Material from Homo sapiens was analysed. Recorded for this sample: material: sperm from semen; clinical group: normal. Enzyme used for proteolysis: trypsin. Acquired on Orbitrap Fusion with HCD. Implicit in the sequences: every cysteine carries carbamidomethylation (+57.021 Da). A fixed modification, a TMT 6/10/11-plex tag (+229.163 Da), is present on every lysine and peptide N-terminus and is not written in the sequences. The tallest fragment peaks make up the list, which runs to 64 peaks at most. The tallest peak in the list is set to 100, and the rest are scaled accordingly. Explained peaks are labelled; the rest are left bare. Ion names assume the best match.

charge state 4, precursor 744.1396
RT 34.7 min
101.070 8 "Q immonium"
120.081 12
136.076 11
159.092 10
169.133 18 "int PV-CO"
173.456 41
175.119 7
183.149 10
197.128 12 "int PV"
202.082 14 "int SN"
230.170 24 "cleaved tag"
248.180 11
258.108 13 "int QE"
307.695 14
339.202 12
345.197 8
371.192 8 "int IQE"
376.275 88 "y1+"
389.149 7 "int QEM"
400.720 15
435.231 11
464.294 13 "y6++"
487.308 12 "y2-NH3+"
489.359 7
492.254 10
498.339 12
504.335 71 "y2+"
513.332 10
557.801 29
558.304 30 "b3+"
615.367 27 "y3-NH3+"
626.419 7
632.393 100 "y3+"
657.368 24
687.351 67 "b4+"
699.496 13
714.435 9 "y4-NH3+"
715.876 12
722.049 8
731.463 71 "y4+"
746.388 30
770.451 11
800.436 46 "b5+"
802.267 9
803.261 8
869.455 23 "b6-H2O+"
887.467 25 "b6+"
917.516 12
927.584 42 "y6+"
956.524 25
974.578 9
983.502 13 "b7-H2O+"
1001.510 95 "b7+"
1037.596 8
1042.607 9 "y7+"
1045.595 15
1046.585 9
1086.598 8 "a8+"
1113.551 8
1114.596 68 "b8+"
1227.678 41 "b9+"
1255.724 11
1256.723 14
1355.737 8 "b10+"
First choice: NVDEISNLIQEMNSDDPVVQQK (confident, 99%)
PTMs: only the fixed ones; Precursor error: +4.2 ppm; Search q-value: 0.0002; Source protein: Tetratricopeptide repeat protein 12 (TTC12, Q9H892); Position in protein: 15-36; Species: Homo sapiens; Neutral mass: 2972.529 Da; Order taken from the database: N1-D3, E11-D15, P17-V18